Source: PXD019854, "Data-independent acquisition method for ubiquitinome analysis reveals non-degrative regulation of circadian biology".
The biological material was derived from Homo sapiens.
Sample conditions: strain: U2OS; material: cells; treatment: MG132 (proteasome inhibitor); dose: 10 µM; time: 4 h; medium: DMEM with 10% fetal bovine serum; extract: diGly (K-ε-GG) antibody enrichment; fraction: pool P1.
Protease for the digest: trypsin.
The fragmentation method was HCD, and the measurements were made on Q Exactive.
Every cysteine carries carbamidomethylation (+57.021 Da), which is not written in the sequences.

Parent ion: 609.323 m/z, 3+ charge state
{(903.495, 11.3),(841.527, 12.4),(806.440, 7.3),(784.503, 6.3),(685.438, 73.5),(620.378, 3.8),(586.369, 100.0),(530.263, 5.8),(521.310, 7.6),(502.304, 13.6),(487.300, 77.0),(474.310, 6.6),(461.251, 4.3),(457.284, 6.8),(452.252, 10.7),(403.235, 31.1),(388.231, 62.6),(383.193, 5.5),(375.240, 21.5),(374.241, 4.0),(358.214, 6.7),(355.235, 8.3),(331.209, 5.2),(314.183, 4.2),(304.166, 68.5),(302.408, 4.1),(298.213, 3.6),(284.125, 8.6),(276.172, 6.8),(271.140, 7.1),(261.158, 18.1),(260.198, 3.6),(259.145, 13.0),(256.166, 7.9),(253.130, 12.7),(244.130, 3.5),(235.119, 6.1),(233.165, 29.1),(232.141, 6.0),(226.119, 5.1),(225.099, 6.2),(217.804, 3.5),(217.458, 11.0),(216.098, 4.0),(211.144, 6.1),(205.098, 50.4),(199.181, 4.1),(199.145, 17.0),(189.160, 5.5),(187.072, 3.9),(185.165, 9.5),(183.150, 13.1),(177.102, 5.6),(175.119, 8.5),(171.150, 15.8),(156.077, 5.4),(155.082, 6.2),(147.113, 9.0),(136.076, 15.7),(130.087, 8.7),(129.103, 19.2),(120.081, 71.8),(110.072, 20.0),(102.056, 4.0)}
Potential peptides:
1. LFAK[+114.0429]YGEPGEVFINK: confident
Modified residues: a diglycine remnant of ubiquitin on K4
Formula: C86H128N20O24
Monoisotopic mass: 1824.9410 Da
Explained intensity: 24%
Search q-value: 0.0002
Species: Homo sapiens
Order not fixed by the main ion series: L1-F2, A3-E7, G9-E10, I13-N14
Identified fragments:
* 147.11 = y1
* 374.24 = y3
* 521.31 = y4
* 620.38 = y5
* 806.44 = y7
* 903.50 = y8
* 452.25 = y8^2
* 261.16 = b2
* 129.10 = y1-H2O
* 130.09 = y1-NH3
* 244.13 = y2-NH3
* 530.26 = b9-H2O^2
* 233.17 = a2
* 284.13 = GEP internal
* 383.19 = PGEV internal
* 461.25 = FAK[+114.0429] internal
* 102.06 = imm(E)
* 120.08 = imm(F)
* 136.08 = imm(Y)